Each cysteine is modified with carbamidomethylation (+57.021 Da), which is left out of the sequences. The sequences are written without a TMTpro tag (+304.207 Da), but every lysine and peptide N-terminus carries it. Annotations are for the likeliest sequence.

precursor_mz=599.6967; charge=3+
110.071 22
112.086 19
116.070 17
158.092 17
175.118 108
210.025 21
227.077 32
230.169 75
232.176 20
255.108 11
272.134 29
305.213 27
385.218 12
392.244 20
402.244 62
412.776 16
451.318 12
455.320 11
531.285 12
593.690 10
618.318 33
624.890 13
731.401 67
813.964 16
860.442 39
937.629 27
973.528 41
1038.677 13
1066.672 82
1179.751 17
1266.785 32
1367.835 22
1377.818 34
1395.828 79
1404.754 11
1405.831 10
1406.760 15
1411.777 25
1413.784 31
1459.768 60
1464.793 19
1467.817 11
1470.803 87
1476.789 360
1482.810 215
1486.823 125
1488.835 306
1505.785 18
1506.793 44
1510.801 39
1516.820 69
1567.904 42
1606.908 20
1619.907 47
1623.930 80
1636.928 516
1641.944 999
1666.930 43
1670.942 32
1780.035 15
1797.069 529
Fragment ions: 1797.069 p, 175.118 y1, 1066.672 b4, 1395.828 b7, 731.401 y6, 402.244 y3, 973.528 y8, 860.442 y7, 1377.818 b7-H2O, 618.318 y5, 1266.785 b6, 272.134 y2-NH3, 937.629 b3, 305.213 whole tag, 1367.835 a7, 392.244 b1, 112.086 immonium R-NH3, 158.092 y1-NH3, 1179.751 b5, 412.776 b2^2, 1038.677 a4, 624.890 b6-H2O^2, 531.285 y4, 385.218 y3-NH3, 1405.831 y9, 593.690 p-H2O^3
Putative peptide: SKIEISELNR, probability 99%
Modifications: only the fixed ones
Calculated monoisotopic mass: 1796.0653 Da
Precursor error: +1.7 ppm
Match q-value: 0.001
Protein match: Keratin, type II cytoskeletal 1 (KRT1, P04264)
Species: Homo sapiens
Observed mass: 1796.068 Da
Termini: one end was not made by the enzyme
Order taken from the database: L8-N9

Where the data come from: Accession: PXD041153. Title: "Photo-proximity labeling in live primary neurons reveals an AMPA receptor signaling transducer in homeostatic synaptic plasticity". organism=Rattus norvegicus. Experimental condition: material: primary neurons. Digestion enzyme: trypsin. Instrument for these spectra: Orbitrap Exploris 480. Processing: isotope clusters collapsed and converted to charge 1; other peaks left as measured.